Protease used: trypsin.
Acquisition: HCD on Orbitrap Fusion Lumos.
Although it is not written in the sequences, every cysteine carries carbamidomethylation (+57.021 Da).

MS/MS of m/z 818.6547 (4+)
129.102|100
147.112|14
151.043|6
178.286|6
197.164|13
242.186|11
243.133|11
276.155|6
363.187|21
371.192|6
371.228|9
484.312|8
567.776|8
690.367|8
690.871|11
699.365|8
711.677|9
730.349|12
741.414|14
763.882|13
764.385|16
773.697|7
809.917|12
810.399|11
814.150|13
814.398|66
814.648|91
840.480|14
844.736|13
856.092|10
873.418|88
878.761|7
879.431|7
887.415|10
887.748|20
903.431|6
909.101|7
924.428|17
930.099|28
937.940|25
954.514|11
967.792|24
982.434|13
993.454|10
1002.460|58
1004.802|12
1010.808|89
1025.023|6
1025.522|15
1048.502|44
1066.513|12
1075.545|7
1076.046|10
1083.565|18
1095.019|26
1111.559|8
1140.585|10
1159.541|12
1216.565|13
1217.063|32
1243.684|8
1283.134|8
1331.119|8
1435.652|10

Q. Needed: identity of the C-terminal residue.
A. The residue is lysine (K).

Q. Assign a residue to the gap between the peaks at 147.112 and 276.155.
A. Here the gap is 129.043, a match for glutamate (E) with its residue mass of 129.043.

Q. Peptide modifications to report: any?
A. No, there is none to report.

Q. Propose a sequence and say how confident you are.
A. KIEIQEVNEGKEEPGRPAGEVSMGCLASEK
Posterior probability: 99%

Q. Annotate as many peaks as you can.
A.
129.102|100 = y1-H2O
147.112|14 = y1
151.043|6 = ?
178.286|6 = ?
197.164|13 = ?
242.186|11 = b2
243.133|11 = internal IE
276.155|6 = y2
363.187|21 = y3
371.192|6 = internal EIQ
371.228|9 = b3
484.312|8 = b4
567.776|8 = ?
690.367|8 = b12-H2O²⁺
690.871|11 = b12-H2O²⁺ 13C
699.365|8 = b12²⁺
711.677|9 = ?
730.349|12 = y21³⁺
741.414|14 = b6
763.882|13 = b13²⁺
764.385|16 = b13²⁺ 13C
773.697|7 = ?
809.917|12 = ?
810.399|11 = ?
814.150|13 = parent-H2O⁴⁺
814.398|66 = parent-NH3⁴⁺
814.648|91 = parent-NH3⁴⁺ 13C
840.480|14 = b7
844.736|13 = ?
856.092|10 = ?
873.418|88 = y17²⁺
878.761|7 = ?
879.431|7 = ?
887.415|10 = y25³⁺
887.748|20 = y25³⁺ 13C
903.431|6 = ?
909.101|7 = b25³⁺
924.428|17 = ?
930.099|28 = y26³⁺
937.940|25 = y18²⁺
954.514|11 = ?
967.792|24 = y27³⁺
982.434|13 = y9
993.454|10 = y19-H2O²⁺
1002.460|58 = y19²⁺
1004.802|12 = ?
1010.808|89 = y28³⁺
1025.023|6 = ?
1025.522|15 = ?
1048.502|44 = y29³⁺
1066.513|12 = y20²⁺
1075.545|7 = ?
1076.046|10 = ?
1083.565|18 = b9
1095.019|26 = y21²⁺
1111.559|8 = ?
1140.585|10 = b10
1159.541|12 = y22²⁺
1216.565|13 = y23²⁺
1217.063|32 = y23²⁺ 13C
1243.684|8 = ?
1283.134|8 = b24²⁺
1331.119|8 = ?
1435.652|10 = y14

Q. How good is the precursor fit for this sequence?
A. A theoretical m/z of 818.6538 puts the error at +1.1 ppm.

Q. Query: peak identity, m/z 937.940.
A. Ion y18²⁺ is the peak at m/z 937.940: the last 18 residues (EPGRPAGEVSMGCLASEK), charge 2+.

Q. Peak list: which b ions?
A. b2, b3, b4, b6, b7, b9, b10, b12, b13, b24 and b25.

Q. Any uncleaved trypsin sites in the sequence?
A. Missed cleavage count: 2; located after K1 and K11.